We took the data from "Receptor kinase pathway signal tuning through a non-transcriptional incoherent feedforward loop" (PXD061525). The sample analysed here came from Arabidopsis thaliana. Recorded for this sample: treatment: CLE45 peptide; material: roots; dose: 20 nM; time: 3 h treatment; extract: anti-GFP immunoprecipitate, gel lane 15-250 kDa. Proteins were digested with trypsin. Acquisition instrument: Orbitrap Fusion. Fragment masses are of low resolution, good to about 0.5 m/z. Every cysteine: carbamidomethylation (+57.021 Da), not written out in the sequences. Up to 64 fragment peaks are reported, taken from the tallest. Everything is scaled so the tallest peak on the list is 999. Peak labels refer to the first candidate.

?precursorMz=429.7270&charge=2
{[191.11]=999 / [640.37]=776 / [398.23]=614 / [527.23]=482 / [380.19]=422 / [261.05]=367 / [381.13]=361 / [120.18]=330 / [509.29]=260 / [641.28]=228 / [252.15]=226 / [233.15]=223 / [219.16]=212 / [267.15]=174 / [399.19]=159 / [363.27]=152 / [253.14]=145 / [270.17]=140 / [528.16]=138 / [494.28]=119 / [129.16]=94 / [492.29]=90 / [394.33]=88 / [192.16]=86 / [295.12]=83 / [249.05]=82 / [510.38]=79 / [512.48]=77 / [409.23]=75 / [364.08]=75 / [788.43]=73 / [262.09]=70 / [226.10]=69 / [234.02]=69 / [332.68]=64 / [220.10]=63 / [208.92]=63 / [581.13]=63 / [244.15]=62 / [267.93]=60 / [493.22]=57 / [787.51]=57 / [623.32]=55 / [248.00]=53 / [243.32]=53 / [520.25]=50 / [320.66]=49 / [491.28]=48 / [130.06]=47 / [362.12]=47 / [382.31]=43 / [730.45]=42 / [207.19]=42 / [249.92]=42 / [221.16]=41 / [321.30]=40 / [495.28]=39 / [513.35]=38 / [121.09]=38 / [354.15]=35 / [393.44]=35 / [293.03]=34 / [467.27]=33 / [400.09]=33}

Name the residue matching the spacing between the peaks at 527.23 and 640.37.
The gap comes to 113.14. The residue that fits is leucine or isoleucine (L/I), residue mass 113.08.

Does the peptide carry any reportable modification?
No, there is none to report.

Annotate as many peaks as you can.
261.05 y_2
398.23 y_3
527.23 y_4
640.37 y_5
320.66 y_5^2+
787.51 y_6
394.33 y_6^2+
219.16 b_2
129.16 y_1-H2O
244.15 y_2-NH3
380.19 y_3-H2O
509.29 y_4-H2O
623.32 y_5-NH3
191.11 a_2
120.18 imm. F
399.19 y_3 isotope
510.38 y_4-H2O isotope
528.16 y_4 isotope
641.28 y_5 isotope

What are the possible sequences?
AFIEHNK, probability 0.98

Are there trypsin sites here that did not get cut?
The peptide contains none.

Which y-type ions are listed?
y2, y3, y4, y5 and y6.